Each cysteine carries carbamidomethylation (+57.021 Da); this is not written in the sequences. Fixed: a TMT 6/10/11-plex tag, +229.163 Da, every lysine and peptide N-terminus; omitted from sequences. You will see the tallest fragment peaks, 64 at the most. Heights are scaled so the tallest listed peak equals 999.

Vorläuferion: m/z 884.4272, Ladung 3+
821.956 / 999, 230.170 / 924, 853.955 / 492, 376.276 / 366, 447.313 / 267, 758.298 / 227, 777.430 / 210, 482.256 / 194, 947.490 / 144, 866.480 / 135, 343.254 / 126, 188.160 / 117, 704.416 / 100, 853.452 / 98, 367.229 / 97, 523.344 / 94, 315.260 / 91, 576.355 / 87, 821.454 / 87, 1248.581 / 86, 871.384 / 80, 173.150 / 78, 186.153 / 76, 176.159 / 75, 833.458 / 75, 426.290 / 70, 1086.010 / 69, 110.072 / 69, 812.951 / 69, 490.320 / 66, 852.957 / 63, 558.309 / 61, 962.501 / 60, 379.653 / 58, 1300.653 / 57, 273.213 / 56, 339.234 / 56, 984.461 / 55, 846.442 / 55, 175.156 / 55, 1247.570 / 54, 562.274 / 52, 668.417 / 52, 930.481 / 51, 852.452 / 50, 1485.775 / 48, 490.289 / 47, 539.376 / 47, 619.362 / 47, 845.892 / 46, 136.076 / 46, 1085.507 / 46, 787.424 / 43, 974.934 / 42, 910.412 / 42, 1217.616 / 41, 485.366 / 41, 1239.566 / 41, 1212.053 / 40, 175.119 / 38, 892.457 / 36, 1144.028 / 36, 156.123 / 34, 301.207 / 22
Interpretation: no reliable match
Observed mass: 2650.260 Da

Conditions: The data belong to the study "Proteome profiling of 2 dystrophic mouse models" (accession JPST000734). Sample from Mus musculus. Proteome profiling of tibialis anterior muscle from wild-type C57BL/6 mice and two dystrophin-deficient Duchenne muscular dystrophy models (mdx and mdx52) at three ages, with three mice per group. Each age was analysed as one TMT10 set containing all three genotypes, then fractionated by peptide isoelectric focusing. Conditions of this sample: strain: C57BL/6 background; material: tibialis anterior muscle; health: mixed: healthy and Duchenne muscular dystrophy models; time: 16 weeks of age; multiplexed genotypes: wild type, mdx, mdx52 (3 mice each); fraction: IEF fraction 19. The digesting enzyme was trypsin. MS instrument: Q Exactive | fragmentation: HCD.